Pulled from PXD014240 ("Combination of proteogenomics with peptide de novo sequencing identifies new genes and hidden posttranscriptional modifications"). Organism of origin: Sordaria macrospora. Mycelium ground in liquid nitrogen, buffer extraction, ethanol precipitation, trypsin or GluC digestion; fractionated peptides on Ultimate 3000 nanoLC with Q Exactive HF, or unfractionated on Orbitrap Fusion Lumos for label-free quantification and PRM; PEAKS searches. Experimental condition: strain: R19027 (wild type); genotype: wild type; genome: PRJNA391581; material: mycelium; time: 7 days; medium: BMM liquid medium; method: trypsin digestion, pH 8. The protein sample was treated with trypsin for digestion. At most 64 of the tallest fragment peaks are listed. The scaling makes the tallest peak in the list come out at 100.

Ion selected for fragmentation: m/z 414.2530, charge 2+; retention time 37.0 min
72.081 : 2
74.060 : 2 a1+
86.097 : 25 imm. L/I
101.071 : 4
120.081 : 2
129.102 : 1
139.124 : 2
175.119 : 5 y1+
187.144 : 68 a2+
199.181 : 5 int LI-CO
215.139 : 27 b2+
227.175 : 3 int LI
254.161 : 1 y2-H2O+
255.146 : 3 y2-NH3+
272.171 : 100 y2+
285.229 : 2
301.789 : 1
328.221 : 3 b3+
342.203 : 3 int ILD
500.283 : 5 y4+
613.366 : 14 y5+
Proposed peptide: TLILDPR (prob. 98%)
Mods: none | Calculated mass: 826.4913 Da | Precursor error: +0.2 ppm | Bonds covered: 4 of 6 | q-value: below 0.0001 | Protein: Protein kinase domain-containing protein (SMACR_02534, A0A8S8ZQF9) | Protein positions: 333-339 | Protein's organism: Sordaria macrospora | Precursor neutral mass: 826.491 Da | Stretches of unproven order: T1-L2, L4-D5